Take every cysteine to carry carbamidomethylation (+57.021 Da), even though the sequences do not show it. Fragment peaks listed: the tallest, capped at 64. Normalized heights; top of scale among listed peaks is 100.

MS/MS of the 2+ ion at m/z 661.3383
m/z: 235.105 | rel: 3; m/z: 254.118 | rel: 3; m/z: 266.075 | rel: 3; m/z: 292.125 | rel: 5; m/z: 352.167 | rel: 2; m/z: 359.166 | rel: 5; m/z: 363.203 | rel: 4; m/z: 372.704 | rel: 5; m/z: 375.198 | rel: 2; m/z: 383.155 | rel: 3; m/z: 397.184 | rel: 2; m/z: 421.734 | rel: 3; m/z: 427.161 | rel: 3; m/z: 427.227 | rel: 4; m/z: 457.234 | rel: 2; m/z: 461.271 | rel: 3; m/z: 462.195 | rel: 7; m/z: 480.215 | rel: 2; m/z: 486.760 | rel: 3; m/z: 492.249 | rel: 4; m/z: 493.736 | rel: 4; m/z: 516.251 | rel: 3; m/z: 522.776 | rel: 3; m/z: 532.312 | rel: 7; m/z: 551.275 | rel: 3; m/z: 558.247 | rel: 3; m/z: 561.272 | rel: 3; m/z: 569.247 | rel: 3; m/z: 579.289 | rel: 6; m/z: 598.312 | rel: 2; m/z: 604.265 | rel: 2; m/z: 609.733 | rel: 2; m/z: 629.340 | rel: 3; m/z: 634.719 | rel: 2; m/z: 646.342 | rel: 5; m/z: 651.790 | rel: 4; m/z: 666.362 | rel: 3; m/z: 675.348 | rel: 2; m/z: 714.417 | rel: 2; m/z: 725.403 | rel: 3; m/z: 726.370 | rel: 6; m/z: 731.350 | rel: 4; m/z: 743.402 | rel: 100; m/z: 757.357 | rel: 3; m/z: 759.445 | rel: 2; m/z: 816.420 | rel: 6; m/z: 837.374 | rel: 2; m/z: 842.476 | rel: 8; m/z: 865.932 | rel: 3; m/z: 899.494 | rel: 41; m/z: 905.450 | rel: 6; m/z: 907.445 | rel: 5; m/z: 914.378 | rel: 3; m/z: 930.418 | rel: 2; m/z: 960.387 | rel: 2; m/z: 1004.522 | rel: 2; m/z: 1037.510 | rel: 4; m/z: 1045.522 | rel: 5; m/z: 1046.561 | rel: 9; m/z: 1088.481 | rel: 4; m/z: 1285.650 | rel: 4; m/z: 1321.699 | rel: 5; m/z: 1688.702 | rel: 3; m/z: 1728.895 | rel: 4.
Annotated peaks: {"743.402": "y7", "899.494": "y9", "1046.561": "y10", "842.476": "y8", "462.195": "b5-H2O", "532.312": "y5", "726.370": "y7-NH3", "579.289": "b6", "646.342": "y6", "363.203": "y7-H2O(2+)", "561.272": "b6-H2O", "725.403": "y7-H2O", "421.734": "y8(2+)", "461.271": "y4", "397.184": "int. PNAN", "480.215": "b5"}
Sequence: STSFGVPNANSIK
ID confidence: confident
Runners-up: none
Elemental formula: C57H92N16O20 | Backbone bonds with an ion: 7 of 12 | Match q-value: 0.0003 | Protein: Smoothelin (Smtn, Q921U8)

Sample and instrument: The biological source of the sample is Mus musculus. Sample details: material: sperm from caudal epididymis; time: 8 weeks old; multiplexed genotypes: Tmem232 knockout and wild type. Cleaved with trypsin. MS used: timsTOF Pro. Fragment m/z values are singly charged equivalents where a charge could be assigned, and as recorded otherwise.